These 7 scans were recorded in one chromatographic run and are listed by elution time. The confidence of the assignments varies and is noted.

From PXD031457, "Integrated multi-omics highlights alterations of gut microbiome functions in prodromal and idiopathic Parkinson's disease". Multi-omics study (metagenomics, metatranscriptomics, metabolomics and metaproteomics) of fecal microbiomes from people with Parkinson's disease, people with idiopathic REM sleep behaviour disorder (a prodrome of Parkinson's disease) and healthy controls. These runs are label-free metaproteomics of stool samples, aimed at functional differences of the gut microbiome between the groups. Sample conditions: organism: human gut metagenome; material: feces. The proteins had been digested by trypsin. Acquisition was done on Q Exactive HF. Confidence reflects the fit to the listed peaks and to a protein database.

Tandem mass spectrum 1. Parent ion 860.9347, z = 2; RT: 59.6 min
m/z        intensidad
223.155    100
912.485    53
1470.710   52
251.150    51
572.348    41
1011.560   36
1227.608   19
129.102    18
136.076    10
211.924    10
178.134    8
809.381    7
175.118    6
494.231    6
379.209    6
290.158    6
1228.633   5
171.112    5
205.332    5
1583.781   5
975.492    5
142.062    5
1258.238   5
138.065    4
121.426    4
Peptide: HLGADTDVPAGD[+14.0157]IGVGGR, unlikely or HIGADTDVPAGDIGVGGR[+14.0157], unlikely
Neutral mass: 1719.855 Da
Peak annotations, assuming the first:
175.118  y1
912.485  y10
1011.560  y11
1227.608  y13
1470.710  y16
1583.781  y17
251.150  b2
379.209  b4
494.231  b5
809.381  b8
290.158  b3-H2O
223.155  a2
171.112  internal-LG

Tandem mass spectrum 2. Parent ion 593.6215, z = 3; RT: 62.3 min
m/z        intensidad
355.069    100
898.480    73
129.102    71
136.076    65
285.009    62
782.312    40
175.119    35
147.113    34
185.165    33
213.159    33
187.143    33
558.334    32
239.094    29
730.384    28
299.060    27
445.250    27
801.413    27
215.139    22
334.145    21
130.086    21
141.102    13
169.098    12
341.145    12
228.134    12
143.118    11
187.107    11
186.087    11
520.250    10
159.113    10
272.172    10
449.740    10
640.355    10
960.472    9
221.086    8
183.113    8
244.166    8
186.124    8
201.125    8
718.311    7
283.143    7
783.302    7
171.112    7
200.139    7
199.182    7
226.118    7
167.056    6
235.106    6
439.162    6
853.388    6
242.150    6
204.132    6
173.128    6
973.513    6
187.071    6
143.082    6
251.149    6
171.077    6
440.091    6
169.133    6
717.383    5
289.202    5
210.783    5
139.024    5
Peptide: no confident match
Neutral mass: 1777.843 Da

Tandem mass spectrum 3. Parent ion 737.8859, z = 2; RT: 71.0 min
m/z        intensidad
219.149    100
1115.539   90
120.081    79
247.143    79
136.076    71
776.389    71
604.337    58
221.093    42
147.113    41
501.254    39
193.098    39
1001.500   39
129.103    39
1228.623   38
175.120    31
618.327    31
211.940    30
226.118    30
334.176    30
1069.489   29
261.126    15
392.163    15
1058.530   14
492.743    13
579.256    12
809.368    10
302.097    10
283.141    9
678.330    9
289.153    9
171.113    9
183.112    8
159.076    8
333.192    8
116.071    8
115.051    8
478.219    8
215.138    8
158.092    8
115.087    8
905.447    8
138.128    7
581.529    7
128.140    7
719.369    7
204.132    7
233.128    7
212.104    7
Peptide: no reliable match
Neutral mass: 1473.757 Da

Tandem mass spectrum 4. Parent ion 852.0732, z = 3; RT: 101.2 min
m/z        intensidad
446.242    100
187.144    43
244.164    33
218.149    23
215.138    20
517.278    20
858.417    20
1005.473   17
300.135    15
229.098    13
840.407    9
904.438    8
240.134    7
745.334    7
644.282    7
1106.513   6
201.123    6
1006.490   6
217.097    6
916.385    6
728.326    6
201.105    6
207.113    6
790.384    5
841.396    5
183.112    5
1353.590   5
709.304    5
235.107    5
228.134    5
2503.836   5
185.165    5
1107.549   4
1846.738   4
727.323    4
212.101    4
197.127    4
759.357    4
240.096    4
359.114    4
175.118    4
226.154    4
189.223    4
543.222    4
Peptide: TLTAEDNIISAASC[+57.0215]TTNC[+57.0215]LAPMAK as its M+1 isotope, probable
Matched intensity: 70%
Neutral mass: 2553.198 Da (M+1 peak)
Stretches of unproven order: T1-L2, T3-N7, I9-A12, S13-T15, C18-L19, P21-M22, A23-K24
Peak annotations:
218.149  y2
446.242  y4
517.278  y5
790.384  y7
904.438  y8
1005.473  y9
1353.590  y12
215.138  b2
745.334  b7
858.417  b8
201.123  y2-NH3
197.127  b2-H2O
727.323  b7-H2O
840.407  b8-H2O
841.396  b8-NH3
187.144  a2
201.105  internal-PM-CO
228.134  internal-NI
229.098  internal-PM
300.135  internal-APM
728.326  b7-H2O 13C

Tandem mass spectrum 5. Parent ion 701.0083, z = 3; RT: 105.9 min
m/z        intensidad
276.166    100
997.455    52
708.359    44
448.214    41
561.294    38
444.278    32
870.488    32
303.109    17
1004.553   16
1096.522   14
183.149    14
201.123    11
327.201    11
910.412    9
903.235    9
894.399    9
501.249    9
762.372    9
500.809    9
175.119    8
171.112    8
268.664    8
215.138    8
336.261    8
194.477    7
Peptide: GVLGYTEDAVVSSDFLGDTR, probable
Matched intensity: 62%
Neutral mass: 2100.003 Da
Stretches of unproven order: G1-G4, Y5-V10, S13-D14, G17-D18
Peak annotations:
175.119  y1
276.166  y2
448.214  y4
561.294  y5
708.359  y6
910.412  y8
997.455  y9
1096.522  y10
327.201  b4
171.112  internal-LG

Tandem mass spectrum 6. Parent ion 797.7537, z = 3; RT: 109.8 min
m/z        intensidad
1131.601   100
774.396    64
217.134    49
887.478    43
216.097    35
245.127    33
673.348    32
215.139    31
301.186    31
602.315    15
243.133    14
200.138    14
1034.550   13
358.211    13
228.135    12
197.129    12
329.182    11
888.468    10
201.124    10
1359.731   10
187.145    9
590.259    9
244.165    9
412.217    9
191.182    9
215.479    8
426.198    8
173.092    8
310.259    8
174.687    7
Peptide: ELSTATTTNINLPFITATAEGPK as its M+1 isotope, probable
Matched intensity: 86%
Neutral mass: 2390.239 Da (M+1 peak)
Stretches of unproven order: E1-L2, S3-L12, T18-E20, P22-K23
Peak annotations:
244.165  y2
301.186  y3
602.315  y6
673.348  y7
774.396  y8
887.478  y9
1034.550  y10
1131.601  y11
243.133  b2
412.217  y4-H2O
215.139  a2
173.092  internal-TA
200.138  internal-NI-CO
201.124  internal-LS
216.097  internal-TN
217.134  internal-PF-CO
228.135  internal-NI
245.127  internal-PF
329.182  internal-TNI
358.211  internal-LPF

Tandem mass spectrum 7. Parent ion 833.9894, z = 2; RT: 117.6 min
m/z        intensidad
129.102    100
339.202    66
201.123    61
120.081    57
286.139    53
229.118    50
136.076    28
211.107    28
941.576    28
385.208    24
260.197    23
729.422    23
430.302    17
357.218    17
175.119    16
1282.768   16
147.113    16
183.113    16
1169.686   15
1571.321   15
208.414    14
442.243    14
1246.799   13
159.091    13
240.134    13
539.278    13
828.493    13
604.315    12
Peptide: EVGVIDILVNNAGIIK, confident
Matched intensity: 60%
Neutral mass: 1665.964 Da
Stretches of unproven order: E1-V2, D6-I7, N10-A12, G13-I14
Peak annotations:
147.113  y1
260.197  y2
430.302  y4
729.422  y7
828.493  y8
941.576  y9
1169.686  y11
1282.768  y12
229.118  b2
286.139  b3
385.208  b4
129.102  y1-H2O
211.107  b2-H2O
201.123  a2